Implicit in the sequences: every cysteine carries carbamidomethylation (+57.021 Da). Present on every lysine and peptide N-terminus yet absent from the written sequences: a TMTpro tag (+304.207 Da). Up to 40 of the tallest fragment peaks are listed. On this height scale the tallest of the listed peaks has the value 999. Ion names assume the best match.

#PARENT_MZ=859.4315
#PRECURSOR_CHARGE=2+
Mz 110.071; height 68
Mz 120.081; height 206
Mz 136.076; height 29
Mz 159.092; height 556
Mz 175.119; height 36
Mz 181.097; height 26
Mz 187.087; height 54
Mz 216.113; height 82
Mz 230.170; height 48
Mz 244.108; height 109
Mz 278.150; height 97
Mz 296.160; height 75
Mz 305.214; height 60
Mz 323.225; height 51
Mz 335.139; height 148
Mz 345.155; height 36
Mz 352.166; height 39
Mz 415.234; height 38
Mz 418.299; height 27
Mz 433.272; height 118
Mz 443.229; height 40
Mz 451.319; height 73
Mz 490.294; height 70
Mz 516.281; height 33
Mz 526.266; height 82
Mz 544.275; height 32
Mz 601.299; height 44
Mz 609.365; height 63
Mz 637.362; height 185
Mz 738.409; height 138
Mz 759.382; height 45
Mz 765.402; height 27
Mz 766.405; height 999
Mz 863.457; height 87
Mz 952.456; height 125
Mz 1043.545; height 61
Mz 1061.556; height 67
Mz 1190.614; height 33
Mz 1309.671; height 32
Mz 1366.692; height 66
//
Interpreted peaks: 120.081 [F immonium], 159.092 [W immonium], 216.113 [int(GW-CO)], 244.108 [int(GW)], 278.150 [int(PPT-H2O)], 296.160 [int(PPT)], 305.214 [whole tag], 345.155 [int(TGW)], 352.166 [y2], 433.272 [b1], 443.229 [int(PPTF)], 490.294 [b2], 544.275 [int(PPTFT)], 601.299 [int(PPTFTG)], 609.365 [a3], 637.362 [b3], 738.409 [a4], 766.405 [b4], 863.457 [b5], 952.456 [y8], 1043.545 [b7-H2O], 1061.556 [b7], 1190.614 [b8-H2O], 1309.671 [b9], 1366.692 [b10]
Proposed peptide: QGFEPPTFTGWF, near certain
PTMs: only the fixed ones
Formula: C78[13C]7H113N15[15N]2O21
Calculated monoisotopic mass: 1716.8472 Da
Intensity explained: 81%
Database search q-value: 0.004
Species: Python bivittatus
Cleavage: one end was not made by the enzyme

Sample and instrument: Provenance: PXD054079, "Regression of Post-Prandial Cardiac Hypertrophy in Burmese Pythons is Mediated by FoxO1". Organism(s): Python bivittatus. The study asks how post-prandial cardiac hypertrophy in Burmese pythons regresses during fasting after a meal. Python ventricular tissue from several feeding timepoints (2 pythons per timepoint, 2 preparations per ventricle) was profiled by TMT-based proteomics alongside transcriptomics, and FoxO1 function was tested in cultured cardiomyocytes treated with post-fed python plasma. Sample conditions: material: heart ventricle tissue; mixed: pooled feeding timepoints (TMT multiplex). Protease used: trypsin. Recorded on Q Exactive HF-X. Fragment peaks have been charge-reduced to 1+ wherever their charge could be determined.